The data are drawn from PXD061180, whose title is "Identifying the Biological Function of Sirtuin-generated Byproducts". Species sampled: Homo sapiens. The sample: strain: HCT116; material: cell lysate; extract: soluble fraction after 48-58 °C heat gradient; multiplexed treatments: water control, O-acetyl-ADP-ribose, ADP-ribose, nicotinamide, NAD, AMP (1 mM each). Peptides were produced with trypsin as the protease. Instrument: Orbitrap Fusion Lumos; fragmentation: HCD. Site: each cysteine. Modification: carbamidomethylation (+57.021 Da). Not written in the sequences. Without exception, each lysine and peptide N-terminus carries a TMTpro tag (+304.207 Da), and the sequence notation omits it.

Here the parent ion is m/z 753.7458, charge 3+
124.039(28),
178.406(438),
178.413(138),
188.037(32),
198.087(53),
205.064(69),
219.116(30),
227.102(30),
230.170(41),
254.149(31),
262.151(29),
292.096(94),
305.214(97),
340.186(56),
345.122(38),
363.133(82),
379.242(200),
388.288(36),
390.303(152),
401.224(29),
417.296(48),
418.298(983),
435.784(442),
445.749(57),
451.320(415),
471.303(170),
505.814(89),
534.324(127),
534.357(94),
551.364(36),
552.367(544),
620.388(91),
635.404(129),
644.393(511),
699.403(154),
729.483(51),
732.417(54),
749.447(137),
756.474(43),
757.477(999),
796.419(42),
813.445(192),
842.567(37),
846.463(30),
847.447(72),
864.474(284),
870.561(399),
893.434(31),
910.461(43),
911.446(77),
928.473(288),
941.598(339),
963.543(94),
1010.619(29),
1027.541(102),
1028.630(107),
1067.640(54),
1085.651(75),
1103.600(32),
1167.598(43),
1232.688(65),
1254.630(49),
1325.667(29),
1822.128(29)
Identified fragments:
- 451.320: y1
- 552.367: y2
- 699.403: y3
- 813.445: y4
- 928.473: y5
- 1027.541: y6
- 418.298: b1
- 644.393: b3
- 757.477: b4
- 870.561: b5
- 941.598: b6
- 1028.630: b7
- 1085.651: b8
- 1232.688: b9
- 534.357: y2-H2O
- 635.404: y3-CH4SO
- 749.447: y4-CH4SO
- 796.419: y4-NH3
- 864.474: y5-CH4SO
- 910.461: y5-H2O
- 911.446: y5-NH3
- 963.543: y6-CH4SO
- 1167.598: y8-CH4SO
- 1254.630: y9-CH4SO
- 1325.667: y10-CH4SO
- 1010.619: b7-H2O
- 1067.640: b8-H2O
- 390.303: a1
- 729.483: a4
- 842.567: a5
- 732.417: precursor-CH4SO+++
- 205.064: int. GM(ox)
- 227.102: int. PE
- 292.096: int. SGM(ox)
- 340.186: int. PEL
- 345.122: int. NM(ox)T-H2O
- 363.133: int. NM(ox)T
- 305.214: whole tag
Assignment: IPELLASGM(ox)VDNM(ox)TK, probability 0.99
Elemental formula: C85[13C]14H169N19[15N]4O31S2
Explained intensity: 75%
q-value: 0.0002
Protein's organism: Homo sapiens
Observed mass: 2258.216 Da
Order taken from the database: P2-E3